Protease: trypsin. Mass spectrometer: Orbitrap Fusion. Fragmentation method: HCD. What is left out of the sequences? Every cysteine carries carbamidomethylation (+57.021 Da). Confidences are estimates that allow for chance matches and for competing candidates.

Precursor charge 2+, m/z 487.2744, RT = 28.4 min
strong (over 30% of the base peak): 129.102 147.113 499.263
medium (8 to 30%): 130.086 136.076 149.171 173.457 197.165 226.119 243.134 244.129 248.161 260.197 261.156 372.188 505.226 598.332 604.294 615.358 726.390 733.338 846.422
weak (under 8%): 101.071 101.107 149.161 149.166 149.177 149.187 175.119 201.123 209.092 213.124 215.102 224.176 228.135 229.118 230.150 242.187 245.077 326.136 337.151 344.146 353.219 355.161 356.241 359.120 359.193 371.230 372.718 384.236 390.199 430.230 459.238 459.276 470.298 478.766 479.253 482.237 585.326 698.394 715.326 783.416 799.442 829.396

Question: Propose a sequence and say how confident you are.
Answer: RNLDVQTK - 99%

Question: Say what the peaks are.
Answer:
101.07,imm(Q)
101.11,imm(K)
129.10,y1-H2O
130.09,y1-NH3
147.11,y1
230.15,y2-H2O
248.16,y2
356.24,a3
359.19,y3-NH3
384.24,b3
478.77,parent-NH3++
482.24,b4-NH3
499.26,b4
598.33,b5
698.39,a6
726.39,b6
Apparently also in the isolation window: KLEVDENK [z=2] - b2 242.19, y2 261.16, b3 371.23, y3 390.20, b4 470.30, y4 505.23, b5 585.33, y5 604.29, y6 733.34, y7 846.42